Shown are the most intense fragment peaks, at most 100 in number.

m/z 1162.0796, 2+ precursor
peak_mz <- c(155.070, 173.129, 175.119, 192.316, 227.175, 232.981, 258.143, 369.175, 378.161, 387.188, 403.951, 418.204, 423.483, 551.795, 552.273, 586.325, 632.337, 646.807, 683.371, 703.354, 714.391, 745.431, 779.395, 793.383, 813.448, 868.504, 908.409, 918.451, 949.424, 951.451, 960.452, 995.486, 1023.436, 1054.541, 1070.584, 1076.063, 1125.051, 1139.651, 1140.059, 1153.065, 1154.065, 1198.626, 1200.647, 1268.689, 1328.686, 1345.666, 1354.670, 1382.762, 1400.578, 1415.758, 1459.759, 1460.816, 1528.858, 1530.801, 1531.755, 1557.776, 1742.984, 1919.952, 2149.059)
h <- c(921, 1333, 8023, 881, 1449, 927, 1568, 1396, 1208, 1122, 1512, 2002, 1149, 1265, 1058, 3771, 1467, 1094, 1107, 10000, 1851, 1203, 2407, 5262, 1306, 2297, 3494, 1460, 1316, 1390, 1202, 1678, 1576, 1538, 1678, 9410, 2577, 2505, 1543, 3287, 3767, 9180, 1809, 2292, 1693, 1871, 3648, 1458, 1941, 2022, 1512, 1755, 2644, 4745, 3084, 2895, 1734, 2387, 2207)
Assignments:
175.119: y1
227.175: internal-LL
258.143: a2
369.175: b3-H2O
387.188: b3
418.204: y3
646.807: y10^2+
703.354: y11^2+
793.383: y6
908.409: y7
918.451: b8
1023.436: y8
1076.063: y18^2+
1153.065: parent-H2O^2+
1415.758: b12
1530.801: b13
1919.952: y16-NH3
2149.059: b18
Sequence: D(cam)ITLGFVDLLRDDFVEQDR - toss-up; else (cam)-DITLGFVDLLRDDFVEQDR - long shot

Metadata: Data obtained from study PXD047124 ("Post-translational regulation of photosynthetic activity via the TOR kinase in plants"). In terms of species, the sample is from Nicotiana benthamiana. The sample: material: leaf; treatment: AZD-8055 (TOR inhibitor); dose: 10 µM. Peptides were generated by digestion with trypsin. Mass spectrometer: Q Exactive. Fragmentation method: HCD.